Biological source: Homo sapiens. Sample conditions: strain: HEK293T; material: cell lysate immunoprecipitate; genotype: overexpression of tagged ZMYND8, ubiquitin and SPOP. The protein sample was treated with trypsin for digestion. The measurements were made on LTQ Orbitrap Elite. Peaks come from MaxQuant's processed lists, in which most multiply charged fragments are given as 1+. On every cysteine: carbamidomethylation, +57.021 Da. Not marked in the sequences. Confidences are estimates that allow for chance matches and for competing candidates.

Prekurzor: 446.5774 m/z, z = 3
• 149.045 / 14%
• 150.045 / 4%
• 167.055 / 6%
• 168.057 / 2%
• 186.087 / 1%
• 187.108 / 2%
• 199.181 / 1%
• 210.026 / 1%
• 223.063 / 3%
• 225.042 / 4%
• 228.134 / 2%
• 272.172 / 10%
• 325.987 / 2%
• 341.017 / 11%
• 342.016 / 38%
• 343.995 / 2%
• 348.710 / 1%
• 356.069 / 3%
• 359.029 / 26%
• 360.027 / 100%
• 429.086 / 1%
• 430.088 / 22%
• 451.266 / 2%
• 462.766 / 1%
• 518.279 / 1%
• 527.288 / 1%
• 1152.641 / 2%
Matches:
1. ANVELDHATLVR [fairly high, 90%]
Mods: none | Matched intensity: 3% | Bonds covered: 4 of 11 | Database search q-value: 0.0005 | Precursor neutral mass: 1336.710 Da | Order not shown by the fragments: A1-N2, V3-E4, H7-R12
Identified fragments: 186.087 b2 | 348.710 y6 2+ | 462.766 y8 2+ | 518.279 y9-H2O 2+ | 527.288 b5 | 1152.641 y10